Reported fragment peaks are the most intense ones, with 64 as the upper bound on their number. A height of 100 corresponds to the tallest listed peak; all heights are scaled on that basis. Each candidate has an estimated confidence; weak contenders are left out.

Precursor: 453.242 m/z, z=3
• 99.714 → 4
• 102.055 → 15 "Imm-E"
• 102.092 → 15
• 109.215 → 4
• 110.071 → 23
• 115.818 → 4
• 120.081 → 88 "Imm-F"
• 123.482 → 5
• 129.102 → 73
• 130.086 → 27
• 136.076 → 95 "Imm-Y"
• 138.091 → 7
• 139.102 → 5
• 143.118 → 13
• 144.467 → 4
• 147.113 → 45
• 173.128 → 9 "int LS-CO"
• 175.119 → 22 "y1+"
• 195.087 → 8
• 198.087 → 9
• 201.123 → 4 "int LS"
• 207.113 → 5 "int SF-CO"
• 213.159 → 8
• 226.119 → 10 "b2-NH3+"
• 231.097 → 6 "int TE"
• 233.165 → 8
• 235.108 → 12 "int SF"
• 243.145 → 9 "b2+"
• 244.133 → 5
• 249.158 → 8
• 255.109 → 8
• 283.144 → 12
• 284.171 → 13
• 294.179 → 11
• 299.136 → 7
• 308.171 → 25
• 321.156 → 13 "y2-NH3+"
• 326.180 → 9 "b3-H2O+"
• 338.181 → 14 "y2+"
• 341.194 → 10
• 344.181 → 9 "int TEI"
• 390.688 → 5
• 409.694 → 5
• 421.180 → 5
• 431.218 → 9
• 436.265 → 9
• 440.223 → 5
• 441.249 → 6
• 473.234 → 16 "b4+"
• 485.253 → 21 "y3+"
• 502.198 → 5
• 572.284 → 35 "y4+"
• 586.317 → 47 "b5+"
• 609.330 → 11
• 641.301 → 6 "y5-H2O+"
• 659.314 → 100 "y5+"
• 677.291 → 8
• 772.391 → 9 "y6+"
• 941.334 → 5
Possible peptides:
* NKTEILSSFYR, very strong, 99%
Modifications: none | Chemical formula: C61H96N16O19 | Monoisotopic mass: 1356.7038 Da | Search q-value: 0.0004 | Precursor neutral mass: 1356.704 Da | Residues whose order the peaks leave open: N1-K2, T3-E4

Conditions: Organism(s): Flavobacterium johnsoniae. The peptides result from digestion with trypsin. Acquisition instrument: Q Exactive Plus. These are deconvoluted peaks, so an ion of higher charge, the precursor included, can appear at its 1+ m/z.